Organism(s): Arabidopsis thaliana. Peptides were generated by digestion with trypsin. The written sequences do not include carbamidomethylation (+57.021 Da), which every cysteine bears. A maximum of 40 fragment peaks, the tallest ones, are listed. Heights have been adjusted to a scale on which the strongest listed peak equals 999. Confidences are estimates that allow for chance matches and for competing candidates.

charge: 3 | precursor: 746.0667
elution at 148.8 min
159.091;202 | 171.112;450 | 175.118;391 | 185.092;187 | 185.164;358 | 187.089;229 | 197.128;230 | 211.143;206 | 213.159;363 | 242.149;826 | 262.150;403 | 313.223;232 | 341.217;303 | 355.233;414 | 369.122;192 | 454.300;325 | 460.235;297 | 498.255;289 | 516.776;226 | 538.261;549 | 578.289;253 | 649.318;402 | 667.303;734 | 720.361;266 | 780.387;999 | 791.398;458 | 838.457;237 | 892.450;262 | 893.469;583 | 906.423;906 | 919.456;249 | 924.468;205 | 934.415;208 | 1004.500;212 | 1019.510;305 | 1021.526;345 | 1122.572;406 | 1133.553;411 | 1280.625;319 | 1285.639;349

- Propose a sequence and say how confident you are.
  VAAVLPESALYTQLLEFESR
Posterior probability: 99%

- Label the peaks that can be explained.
  b2 (171.11), y1 (175.12), internal-VL-CO (185.16), internal-LP (211.14), internal-VL (213.16), b3 (242.15), y2 (262.15), a4 (313.22), b4 (341.22), internal-QLL (355.23), b5 (454.30), internal-PESAL (498.26), y4 (538.26), y5 (667.30), y6 (780.39), b9 (838.46), y7 (893.47), y8-NH3 (1004.50), y8 (1021.53), y9 (1122.57), y10 (1285.64)

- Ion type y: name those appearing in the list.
  y1, y2, y4, y5, y6, y7, y8, y9 and y10.

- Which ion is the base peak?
  It is y6 at m/z 780.387: the last 6 residues (LEFESR), charge 1+.

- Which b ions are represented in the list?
  b2, b3, b4, b5 and b9.